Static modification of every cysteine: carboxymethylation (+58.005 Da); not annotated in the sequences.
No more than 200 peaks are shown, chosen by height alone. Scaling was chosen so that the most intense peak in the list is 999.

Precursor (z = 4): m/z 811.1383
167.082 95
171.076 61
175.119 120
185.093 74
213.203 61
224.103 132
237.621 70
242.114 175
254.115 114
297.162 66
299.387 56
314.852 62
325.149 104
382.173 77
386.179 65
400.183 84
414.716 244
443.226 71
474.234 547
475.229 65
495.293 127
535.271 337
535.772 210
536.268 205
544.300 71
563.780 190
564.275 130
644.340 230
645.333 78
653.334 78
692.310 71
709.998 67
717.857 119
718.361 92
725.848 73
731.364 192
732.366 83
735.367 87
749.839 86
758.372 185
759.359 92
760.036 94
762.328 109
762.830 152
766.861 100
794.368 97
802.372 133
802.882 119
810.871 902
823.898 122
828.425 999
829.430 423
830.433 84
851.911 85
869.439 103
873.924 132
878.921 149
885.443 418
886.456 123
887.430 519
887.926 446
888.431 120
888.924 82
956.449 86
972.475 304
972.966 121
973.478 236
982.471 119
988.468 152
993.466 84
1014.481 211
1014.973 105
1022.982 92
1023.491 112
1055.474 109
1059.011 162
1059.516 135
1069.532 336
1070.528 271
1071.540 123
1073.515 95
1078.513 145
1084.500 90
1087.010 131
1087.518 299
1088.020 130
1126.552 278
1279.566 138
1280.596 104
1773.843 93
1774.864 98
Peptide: GPSGP(ox)P(ox)GPDGNKGEPGVLGAP(ox)GTAGPSGPSGLP(ox)GER
Estimated confidence: 10%
Competing matches: GPSGPP(ox)GP(ox)DGNKGEPGVLGAP(ox)GTAGPSGPSGLP(ox)GER [10%]; GPSGPP(ox)GPDGNKGEP(ox)GVLGAP(ox)GTAGPSGPSGLP(ox)GER [10%]
Neutral mass: 3240.524 Da
Labelled peaks for the leading candidate: 167.082 -> PS-H2O internal | 171.076 -> GP(ox) internal | 175.119 -> y1 | 185.093 -> PS internal | 224.103 -> b3-H2O | 237.621 -> y4²⁺ | 242.114 -> b3 | 400.183 -> P(ox)GTAG internal | 414.716 -> y8²⁺ | 443.226 -> y9²⁺ | 474.234 -> y4 | 495.293 -> PGVLGA internal | 535.271 -> y11²⁺ | 535.772 -> y11²⁺+i | 536.268 -> y11²⁺+2i | 563.780 -> y12²⁺ | 644.340 -> y6 | 725.848 -> y16-H2O²⁺ | 731.364 -> y7 | 732.366 -> y7+i | 766.861 -> b17²⁺ | 828.425 -> y8 | 829.430 -> y8+i | 830.433 -> y8+2i | 851.911 -> b19²⁺ | 878.921 -> b20-NH3²⁺ | 885.443 -> y9 | 887.430 -> b20²⁺ | 887.926 -> b20²⁺+i | 888.431 -> b20²⁺+2i | 972.475 -> y10 | 973.478 -> y10+i | 1014.481 -> b23-NH3²⁺ | 1022.982 -> b23²⁺ | 1023.491 -> b23²⁺+i | 1069.532 -> y11 | 1070.528 -> y11+i | 1071.540 -> y11+2i | 1078.513 -> b25-NH3²⁺ | 1087.010 -> b25²⁺ | 1087.518 -> b25²⁺+i | 1088.020 -> b25²⁺+2i | 1126.552 -> y12 | 1279.566 -> b14 | 1773.843 -> b20

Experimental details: Organism: Sus scrofa. The study compares the proteomes of decellularized extracellular matrix (dECM) biomaterials from two porcine tissue sources. Native vocal fold tissue, vocal fold dECM, and a commercial small intestinal submucosa dECM were each analysed in six runs. Experimental condition: material: vocal fold; treatment: decellularized. Peptides were generated by digestion with trypsin. Recorded on Orbitrap Fusion.